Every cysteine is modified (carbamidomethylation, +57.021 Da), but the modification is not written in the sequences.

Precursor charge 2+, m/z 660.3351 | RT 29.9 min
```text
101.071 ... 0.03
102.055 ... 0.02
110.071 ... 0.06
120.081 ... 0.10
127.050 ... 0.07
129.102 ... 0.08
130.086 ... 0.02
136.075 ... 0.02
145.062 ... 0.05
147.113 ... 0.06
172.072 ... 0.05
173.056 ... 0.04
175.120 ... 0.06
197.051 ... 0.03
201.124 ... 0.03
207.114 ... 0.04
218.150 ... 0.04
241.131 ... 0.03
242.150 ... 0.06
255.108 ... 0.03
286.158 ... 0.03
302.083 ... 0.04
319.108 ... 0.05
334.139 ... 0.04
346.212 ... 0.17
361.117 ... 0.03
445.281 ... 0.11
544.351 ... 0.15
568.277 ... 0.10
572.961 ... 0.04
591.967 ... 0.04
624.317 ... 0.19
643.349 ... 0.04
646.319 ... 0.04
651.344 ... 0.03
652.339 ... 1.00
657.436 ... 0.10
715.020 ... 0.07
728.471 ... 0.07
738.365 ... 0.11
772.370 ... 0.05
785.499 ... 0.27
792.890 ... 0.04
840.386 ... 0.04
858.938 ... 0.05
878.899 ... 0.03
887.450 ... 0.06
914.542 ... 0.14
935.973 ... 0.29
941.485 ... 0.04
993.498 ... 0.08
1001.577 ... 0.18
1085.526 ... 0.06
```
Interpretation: GNM[Oxidation]SEGAIVVGAAK
Confidence: very strong
Elemental formula: C54H94N16O20S
Calculated mass: 1318.6551 Da
Share of listed intensity explained: 36%
Backbone bonds with an ion: 11 of 13
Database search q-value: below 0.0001
Protein match: P-type sodium-transporting ATPase4 (TGME49_278660, S8EPT0)
Position in protein: 635-648
Precursor neutral mass: 1318.656 Da
Identified fragments:
- y1, 147.113
- y2, 218.150
- y4, 346.212
- y5, 445.281
- y6, 544.351
- y7, 657.436
- y8, 728.471
- y9, 785.499
- y10, 914.542
- y11, 1001.577
- b2, 172.072
- b3, 319.108
- y1-H2O, 129.102
- y1-NH3, 130.086
- y2-NH3, 201.124
- b3-NH3, 302.083
- prec-H2O^2+, 651.344
- internal GAI, 242.150
- E immonium, 102.055

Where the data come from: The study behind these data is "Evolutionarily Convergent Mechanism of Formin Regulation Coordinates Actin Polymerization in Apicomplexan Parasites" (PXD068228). Organism: Toxoplasma gondii ME49. The sample: strain: ME49; extract: in-gel tryptic digest. Digested with trypsin. Mass spectrometer used: Orbitrap Eclipse.